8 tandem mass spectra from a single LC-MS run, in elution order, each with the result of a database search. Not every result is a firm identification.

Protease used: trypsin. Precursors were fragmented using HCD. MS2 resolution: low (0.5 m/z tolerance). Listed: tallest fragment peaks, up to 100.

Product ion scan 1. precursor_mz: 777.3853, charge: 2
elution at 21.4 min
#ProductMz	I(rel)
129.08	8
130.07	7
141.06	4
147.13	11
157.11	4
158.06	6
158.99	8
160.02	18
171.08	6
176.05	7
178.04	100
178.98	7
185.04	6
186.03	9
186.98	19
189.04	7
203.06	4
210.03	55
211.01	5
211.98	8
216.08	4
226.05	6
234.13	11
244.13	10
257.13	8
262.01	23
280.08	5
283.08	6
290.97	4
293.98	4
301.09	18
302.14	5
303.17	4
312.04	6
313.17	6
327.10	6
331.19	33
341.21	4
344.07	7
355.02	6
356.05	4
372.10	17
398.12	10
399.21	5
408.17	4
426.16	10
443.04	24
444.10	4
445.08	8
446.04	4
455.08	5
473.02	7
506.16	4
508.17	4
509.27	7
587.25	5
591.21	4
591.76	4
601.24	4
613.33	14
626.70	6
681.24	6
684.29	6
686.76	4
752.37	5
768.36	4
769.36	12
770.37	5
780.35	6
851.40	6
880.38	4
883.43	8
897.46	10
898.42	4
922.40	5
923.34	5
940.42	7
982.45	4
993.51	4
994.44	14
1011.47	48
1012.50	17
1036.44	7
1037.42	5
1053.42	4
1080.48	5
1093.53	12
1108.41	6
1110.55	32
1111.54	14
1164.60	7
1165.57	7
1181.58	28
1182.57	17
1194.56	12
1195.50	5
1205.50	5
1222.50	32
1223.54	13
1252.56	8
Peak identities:
  147.13 y1
  234.13 y2
  331.19 y3
  613.33 y6
  769.36 y7
  897.46 y8
  1011.47 y9
  1110.55 y10
  1181.58 y11
  1252.56 y12
  186.98 b2
  301.09 b3
  372.10 b4
  443.04 b5
  940.42 b9
  1108.41 b11
  1222.50 b12
  129.08 y1-H2O
  216.08 y2-H2O
  313.17 y3-H2O
  752.37 y7-NH3
  880.38 y8-NH3
  993.51 y9-H2O
  994.44 y9-NH3
  1093.53 y10-NH3
  1164.60 y11-NH3
  283.08 b3-H2O
  355.02 b4-NH3
  426.16 b5-NH3
  922.40 b9-H2O
  923.34 b9-NH3
  1205.50 b12-NH3
  158.99 a2
  344.07 a4
  1080.48 a11
  1194.56 a12
  444.10 b5 isotope
  770.37 y7 isotope
  898.42 y8 isotope
  1012.50 y9 isotope
  1111.54 y10 isotope
  1182.57 y11 isotope
  1223.54 b12 isotope
Best hit: GENAAVNQRPANPSK at M+1
Reliability: 85%
Also possible: nothing close
Observed mass: 1552.756 Da (M+1 peak)

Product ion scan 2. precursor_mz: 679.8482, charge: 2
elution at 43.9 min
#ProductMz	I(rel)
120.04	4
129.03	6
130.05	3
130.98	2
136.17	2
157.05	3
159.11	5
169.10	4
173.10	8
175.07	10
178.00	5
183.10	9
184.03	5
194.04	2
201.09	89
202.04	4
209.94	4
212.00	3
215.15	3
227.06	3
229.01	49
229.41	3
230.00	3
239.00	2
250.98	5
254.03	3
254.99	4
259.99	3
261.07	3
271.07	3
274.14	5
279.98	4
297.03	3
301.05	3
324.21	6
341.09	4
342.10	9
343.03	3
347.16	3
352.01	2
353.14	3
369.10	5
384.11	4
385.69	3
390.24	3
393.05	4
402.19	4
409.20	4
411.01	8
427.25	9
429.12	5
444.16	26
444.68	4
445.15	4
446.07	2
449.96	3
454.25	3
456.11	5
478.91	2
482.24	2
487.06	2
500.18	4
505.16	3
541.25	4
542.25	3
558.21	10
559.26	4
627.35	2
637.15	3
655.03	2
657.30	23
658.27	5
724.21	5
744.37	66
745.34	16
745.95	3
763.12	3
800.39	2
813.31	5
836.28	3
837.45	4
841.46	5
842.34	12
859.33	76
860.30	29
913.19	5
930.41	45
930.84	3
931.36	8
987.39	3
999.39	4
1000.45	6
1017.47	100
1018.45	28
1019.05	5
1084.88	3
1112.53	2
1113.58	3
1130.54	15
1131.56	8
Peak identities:
  175.07 y1
  347.16 y3
  444.16 y4
  558.21 y5
  657.30 y6
  744.37 y7
  859.33 y8
  930.41 y9
  1017.47 y10
  1130.54 y11
  229.01 b2
  342.10 b3
  429.12 b4
  500.18 b5
  157.05 y1-H2O
  427.25 y4-NH3
  541.25 y5-NH3
  842.34 y8-NH3
  999.39 y10-H2O
  1000.45 y10-NH3
  1112.53 y11-H2O
  324.21 b3-H2O
  411.01 b4-H2O
  482.24 b5-H2O
  201.09 a2
  559.26 y5 isotope
  658.27 y6 isotope
  745.34 y7 isotope
  860.30 y8 isotope
  1018.45 y10 isotope
  1131.56 y11 isotope
Best hit: DLLSAN[Deamidated]SVNPATR
Reliability: 85%
Also possible: DLLSANSVN[Deamidated]PATR (15%)
Same sequence; the site is what is uncertain.
Observed mass: 1357.682 Da

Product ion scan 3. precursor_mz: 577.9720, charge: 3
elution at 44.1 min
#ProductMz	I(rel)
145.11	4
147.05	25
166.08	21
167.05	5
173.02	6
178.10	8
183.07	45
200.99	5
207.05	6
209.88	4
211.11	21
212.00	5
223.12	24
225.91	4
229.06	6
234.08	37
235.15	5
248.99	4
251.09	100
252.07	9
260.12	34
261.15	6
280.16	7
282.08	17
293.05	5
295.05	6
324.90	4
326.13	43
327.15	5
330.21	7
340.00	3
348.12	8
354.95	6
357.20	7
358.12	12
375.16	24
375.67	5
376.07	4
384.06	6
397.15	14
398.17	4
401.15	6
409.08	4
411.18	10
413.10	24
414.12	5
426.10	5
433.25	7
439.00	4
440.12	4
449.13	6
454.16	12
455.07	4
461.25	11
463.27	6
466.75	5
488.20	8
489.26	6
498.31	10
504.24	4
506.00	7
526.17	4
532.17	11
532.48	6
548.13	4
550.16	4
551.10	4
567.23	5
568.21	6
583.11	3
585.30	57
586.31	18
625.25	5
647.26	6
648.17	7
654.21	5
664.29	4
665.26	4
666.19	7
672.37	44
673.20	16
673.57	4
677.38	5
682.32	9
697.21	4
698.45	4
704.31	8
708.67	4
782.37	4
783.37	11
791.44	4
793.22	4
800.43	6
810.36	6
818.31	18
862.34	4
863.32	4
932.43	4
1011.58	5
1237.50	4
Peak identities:
  147.05 y1
  260.12 y2
  375.16 y3
  488.20 y4
  585.30 y5
  672.37 y6
  800.43 y7
  251.09 b2
  348.12 b3
  461.25 b4
  532.17 b5
  647.26 b6
  704.31 b7
  818.31 b8
  932.43 b9
  466.75 b9++
  357.20 y3-H2O
  358.12 y3-NH3
  782.37 y7-H2O
  783.37 y7-NH3
  223.12 a2
  586.31 y5 isotope
  673.20 y6 isotope
Best hit: LHPIAN[Deamidated]GNNQSPIDIK
Reliability: 98%
Also possible: nothing close
Observed mass: 1730.894 Da

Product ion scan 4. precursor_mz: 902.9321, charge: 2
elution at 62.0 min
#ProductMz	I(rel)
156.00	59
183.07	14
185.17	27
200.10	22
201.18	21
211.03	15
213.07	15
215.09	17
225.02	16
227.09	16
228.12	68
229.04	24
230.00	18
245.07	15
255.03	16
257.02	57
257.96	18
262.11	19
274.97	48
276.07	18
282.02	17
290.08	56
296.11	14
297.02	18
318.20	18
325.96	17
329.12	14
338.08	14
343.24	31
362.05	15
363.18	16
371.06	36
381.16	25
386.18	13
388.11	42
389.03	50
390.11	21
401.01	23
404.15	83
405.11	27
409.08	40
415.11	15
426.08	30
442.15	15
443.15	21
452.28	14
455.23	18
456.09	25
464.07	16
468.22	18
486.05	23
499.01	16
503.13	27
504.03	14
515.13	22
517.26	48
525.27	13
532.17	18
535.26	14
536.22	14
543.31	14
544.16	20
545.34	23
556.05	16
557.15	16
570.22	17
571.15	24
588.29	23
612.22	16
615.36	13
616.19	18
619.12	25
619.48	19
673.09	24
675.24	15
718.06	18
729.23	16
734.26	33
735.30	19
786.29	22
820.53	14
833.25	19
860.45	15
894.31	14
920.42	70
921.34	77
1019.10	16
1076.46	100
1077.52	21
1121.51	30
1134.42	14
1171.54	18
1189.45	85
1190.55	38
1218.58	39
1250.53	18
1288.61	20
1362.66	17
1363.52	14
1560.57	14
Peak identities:
  156.00 y1
  257.02 y2
  404.15 y3
  532.17 y4
  619.12 y5
  734.26 y6
  833.25 y7
  920.42 y8
  1076.46 y10
  1189.45 y11
  1288.61 y12
  228.12 b2
  388.11 b3
  517.26 b4
  616.19 b5
  729.23 b6
  786.29 b7
  386.18 y3-H2O
  1171.54 y11-H2O
  211.03 b2-NH3
  371.06 b3-NH3
  200.10 a2
  588.29 a5
  405.11 y3 isotope
  735.30 y6 isotope
  1077.52 y10 isotope
  1190.55 y11 isotope
Best hit: LNC[Carbamidomethyl]EVLGVSVDSQFTH
Reliability: 99%
Also possible: nothing close
Observed mass: 1803.850 Da

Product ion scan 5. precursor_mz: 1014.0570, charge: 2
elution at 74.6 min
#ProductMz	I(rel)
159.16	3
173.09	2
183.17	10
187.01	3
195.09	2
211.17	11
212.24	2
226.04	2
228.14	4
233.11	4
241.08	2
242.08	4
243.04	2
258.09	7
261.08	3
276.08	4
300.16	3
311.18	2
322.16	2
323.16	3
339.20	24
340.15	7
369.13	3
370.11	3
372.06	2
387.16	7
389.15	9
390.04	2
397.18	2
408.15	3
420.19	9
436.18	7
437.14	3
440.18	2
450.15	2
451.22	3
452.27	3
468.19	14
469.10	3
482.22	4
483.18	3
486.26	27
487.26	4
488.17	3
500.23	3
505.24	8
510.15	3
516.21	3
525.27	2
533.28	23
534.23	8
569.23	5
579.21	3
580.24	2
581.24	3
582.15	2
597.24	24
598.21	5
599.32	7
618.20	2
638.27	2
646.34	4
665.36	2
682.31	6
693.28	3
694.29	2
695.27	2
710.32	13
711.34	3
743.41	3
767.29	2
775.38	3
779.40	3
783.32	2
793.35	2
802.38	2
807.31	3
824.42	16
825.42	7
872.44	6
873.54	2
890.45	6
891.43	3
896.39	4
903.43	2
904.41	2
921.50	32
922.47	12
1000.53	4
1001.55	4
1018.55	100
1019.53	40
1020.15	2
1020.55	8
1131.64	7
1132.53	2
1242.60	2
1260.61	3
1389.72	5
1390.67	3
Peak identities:
  276.08 y2
  389.15 y3
  486.26 y4
  599.32 y5
  824.42 y7
  921.50 y8
  1018.55 y9
  1131.64 y10
  1260.61 y11
  1389.72 y12
  187.01 b2
  300.16 b3
  397.18 b4
  638.27 b6
  896.39 b8
  258.09 y2-H2O
  468.19 y4-H2O
  581.24 y5-H2O
  710.32 y6-NH3
  903.43 y8-H2O
  1000.53 y9-H2O
  1242.60 y11-H2O
  369.13 a4
  482.22 a5
  390.04 y3 isotope
  469.10 y4-H2O isotope
  487.26 y4 isotope
  711.34 y6-NH3 isotope
  825.42 y7 isotope
  922.47 y8 isotope
  1019.53 y9 isotope
  1132.53 y10 isotope
  1390.67 y12 isotope
Best hit: DAIPLQEELPPPQLPLEK
Reliability: 99%
Also possible: nothing close
Observed mass: 2026.099 Da

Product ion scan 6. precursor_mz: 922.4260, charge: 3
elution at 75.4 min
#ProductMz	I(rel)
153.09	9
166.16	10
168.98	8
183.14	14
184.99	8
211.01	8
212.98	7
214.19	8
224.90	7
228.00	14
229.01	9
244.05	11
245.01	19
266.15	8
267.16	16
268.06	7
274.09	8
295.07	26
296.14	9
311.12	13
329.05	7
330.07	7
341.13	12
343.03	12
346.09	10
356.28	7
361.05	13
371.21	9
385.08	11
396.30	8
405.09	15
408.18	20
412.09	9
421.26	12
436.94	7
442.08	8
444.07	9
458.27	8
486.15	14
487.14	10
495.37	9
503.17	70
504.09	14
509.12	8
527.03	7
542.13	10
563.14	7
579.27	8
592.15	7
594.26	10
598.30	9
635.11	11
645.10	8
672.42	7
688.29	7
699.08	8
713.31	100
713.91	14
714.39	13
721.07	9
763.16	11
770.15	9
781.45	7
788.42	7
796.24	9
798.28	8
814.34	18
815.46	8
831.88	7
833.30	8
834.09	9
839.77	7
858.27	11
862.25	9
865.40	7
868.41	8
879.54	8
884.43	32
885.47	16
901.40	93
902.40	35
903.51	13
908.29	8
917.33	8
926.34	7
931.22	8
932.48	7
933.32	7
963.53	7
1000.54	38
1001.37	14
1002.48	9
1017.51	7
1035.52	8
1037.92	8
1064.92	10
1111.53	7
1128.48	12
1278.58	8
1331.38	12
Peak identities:
  503.17 y4
  713.31 y6
  814.34 y7
  901.40 y8
  1000.54 y9
  1128.48 y10
  833.30 y14++
  917.33 y16++
  295.07 b2
  408.18 b3
  932.48 b15++
  486.15 y4-NH3
  598.30 y5-H2O
  884.43 y8-NH3
  1111.53 y10-NH3
  1017.51 b17-H2O++
  267.16 a2
  504.09 y4 isotope
  815.46 y7 isotope
  885.47 y8-NH3 isotope
  902.40 y8 isotope
  1001.37 y9 isotope
Best hit: FFLC[Carbamidomethyl]SLYAPM[Oxidation]C[Carbamidomethyl]TEQVSTPIPAC[Carbamidomethyl]R at M+1
Reliability: 95%
Also possible: nothing close
Observed mass: 2764.256 Da (M+1 peak)

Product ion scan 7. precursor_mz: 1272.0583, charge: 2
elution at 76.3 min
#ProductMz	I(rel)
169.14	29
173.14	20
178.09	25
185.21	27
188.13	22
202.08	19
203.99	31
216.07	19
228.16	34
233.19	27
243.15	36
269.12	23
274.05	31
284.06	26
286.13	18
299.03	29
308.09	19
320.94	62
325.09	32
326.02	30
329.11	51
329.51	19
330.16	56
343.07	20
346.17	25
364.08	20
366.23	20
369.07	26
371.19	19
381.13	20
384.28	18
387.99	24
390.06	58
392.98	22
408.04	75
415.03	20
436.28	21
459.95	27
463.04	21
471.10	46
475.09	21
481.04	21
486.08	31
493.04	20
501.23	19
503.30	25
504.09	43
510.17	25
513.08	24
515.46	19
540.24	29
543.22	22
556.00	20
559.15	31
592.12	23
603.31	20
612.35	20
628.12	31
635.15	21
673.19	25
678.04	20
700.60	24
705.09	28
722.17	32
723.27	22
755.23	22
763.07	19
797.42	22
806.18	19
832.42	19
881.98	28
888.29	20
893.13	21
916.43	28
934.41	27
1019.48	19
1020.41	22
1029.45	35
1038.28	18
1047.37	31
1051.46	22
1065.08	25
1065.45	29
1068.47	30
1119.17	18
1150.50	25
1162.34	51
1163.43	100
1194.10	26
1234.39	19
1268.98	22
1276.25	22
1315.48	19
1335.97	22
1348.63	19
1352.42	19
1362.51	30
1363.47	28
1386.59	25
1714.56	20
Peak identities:
  233.19 y2
  320.94 b2
  408.04 b3
  635.15 b5
  722.17 b6
  916.43 b8
  1029.45 b9
  1352.42 b11
  390.06 b3-H2O
  705.09 b6-NH3
  493.04 a4
  888.29 y8 or a8
Best hit: C[Carbamidomethyl]C[Carbamidomethyl]SINSPPLYC[Carbamidomethyl]SSEIDAEINTL
Reliability: 75%
Also possible: nothing close
Observed mass: 2542.102 Da

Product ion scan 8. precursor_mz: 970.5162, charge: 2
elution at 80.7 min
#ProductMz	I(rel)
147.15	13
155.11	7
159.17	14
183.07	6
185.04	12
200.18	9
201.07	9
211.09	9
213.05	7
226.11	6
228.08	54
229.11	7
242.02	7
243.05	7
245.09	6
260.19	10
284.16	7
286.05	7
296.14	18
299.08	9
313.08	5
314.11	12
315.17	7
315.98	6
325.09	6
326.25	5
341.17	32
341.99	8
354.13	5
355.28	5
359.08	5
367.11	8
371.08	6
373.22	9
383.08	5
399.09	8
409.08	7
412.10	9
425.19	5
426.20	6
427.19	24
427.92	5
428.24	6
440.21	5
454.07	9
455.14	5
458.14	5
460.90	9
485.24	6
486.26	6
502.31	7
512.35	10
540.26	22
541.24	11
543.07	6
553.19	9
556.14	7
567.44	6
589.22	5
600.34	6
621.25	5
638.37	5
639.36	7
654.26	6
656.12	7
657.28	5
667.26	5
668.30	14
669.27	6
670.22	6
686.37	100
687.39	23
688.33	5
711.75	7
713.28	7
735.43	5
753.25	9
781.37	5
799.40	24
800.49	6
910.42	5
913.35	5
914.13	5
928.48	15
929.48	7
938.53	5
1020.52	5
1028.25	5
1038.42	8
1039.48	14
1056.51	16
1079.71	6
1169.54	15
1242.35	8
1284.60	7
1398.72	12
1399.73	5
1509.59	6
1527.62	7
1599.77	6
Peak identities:
  147.15 y1
  260.19 y2
  373.22 y3
  502.31 y4
  589.22 y5
  686.37 y6
  799.40 y7
  928.48 y8
  1056.51 y9
  1169.54 y10
  1284.60 y11
  1599.77 y14
  228.08 b2
  341.17 b3
  412.10 b4
  541.24 b5
  355.28 y3-H2O
  485.24 y4-NH3
  668.30 y6-H2O
  781.37 y7-H2O
  910.42 y8-H2O
  1039.48 y9-NH3
  211.09 b2-NH3
  638.37 b6-H2O
  639.36 b6-NH3
  753.25 b7-H2O
  200.18 a2
  313.08 a3
  687.39 y6 isotope
  929.48 y8 isotope
Best hit: LNLAEN[Deamidated]DLQELPSELLK
Reliability: 98%
Also possible: nothing close
Observed mass: 1939.018 Da